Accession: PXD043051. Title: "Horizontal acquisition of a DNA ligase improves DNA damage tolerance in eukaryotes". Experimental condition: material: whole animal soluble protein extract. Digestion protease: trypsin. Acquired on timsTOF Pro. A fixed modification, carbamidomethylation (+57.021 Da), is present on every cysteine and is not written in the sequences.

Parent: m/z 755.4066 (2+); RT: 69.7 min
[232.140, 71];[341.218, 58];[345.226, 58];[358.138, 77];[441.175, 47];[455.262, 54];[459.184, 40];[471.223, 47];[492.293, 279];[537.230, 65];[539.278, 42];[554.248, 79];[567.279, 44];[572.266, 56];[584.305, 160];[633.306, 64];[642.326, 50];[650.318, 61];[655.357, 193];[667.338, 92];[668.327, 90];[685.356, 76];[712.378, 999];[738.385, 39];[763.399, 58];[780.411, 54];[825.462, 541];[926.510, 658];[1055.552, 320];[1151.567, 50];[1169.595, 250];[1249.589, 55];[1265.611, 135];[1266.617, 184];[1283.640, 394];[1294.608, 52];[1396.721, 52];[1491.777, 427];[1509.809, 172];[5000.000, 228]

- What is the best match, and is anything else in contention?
  LINNETLGYFIGR (high, 99%)

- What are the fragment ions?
  y2 = 232.14, b3 = 341.22, y3 = 345.23, int(NNE) = 358.14, b4 = 455.26, int(NNET) = 459.18, int(INNE) = 471.22, y4 = 492.29, b5-NH3 = 567.28, b5 = 584.31, y11++ = 642.33, y5 = 655.36, b6-H2O = 667.34, b6-NH3 = 668.33, b6 = 685.36, y6 = 712.38, y7 = 825.46, y8 = 926.51, y9 = 1055.55, y10 = 1169.60, y11-NH3 = 1266.62, y11 = 1283.64, y12 = 1396.72, precursor = 1509.81